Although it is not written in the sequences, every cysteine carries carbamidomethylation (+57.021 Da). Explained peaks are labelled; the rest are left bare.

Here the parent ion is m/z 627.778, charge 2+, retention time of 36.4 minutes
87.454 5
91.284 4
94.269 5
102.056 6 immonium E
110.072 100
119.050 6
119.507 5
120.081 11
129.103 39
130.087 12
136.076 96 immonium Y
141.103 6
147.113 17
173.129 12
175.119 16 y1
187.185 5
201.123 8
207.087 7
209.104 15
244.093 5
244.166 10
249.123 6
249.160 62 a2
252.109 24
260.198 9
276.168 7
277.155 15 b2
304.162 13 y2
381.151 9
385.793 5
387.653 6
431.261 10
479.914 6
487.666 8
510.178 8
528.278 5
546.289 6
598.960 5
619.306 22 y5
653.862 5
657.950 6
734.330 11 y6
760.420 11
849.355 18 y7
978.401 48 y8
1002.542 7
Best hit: YLEDDSVEER - 99%
Molecular formula: C52H79N13O23 | Theoretical neutral mass: 1253.5412 Da | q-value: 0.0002 | Source protein: pancreatic elastase (ELA3, E6ZF37) | Location: 24-33 | Order not shown by the fragments: Y1-L2, S6-E8
Probable co-eluting peptide: HNEITIDGNLK, 2+, precursor 627.33. Ions: 147.113 (y1), 252.109 (b2), 260.198 (y2), 381.151 (b3), 431.261 (y4), 546.289 (y5), 760.420 (y7), 1002.542 (y9)

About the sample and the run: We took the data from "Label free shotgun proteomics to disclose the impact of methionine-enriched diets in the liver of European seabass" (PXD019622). The specimen is from Dicentrarchus labrax. Protease: trypsin. The instrument was Q Exactive.